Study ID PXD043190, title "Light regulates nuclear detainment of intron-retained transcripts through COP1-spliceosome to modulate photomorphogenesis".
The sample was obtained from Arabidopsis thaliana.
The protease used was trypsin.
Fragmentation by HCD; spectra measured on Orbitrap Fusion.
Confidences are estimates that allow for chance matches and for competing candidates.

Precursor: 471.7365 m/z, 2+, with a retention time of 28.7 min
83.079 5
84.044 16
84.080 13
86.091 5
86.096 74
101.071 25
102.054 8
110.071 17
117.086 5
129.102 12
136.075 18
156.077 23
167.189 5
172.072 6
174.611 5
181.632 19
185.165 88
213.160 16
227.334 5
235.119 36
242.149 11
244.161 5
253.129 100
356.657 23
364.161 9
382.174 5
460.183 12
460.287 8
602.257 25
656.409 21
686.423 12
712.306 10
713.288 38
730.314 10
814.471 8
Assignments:
- y1 +H, 156.08
- y2 +P, 253.13
- y3 +E, 382.17
- y5 +GY, 602.26
- y6 +Q, 730.31
- b2 +VI, 213.16
- y2-H2O, 235.12
- y3-H2O, 364.16
- y6-H2O, 712.31
- y6-NH3, 713.29
- y6-H2O 2+, 356.66
- a2, 185.17
- int. IQ, 242.15
- immonium E-H2O, 84.04
- immonium L/I, 86.10
- immonium Q, 101.07
- immonium E, 102.05
- immonium H, 110.07
- immonium Y, 136.08
Likeliest peptide: VIQGYEPH - almost certain
PTMs: none; Theoretical neutral mass: 941.4607 Da; Precursor error: -2.4 ppm; Share of listed intensity explained: 79%; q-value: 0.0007; Cleavage: one end was not made by the enzyme; Residues whose order the peaks leave open: V1-I2, G4-Y5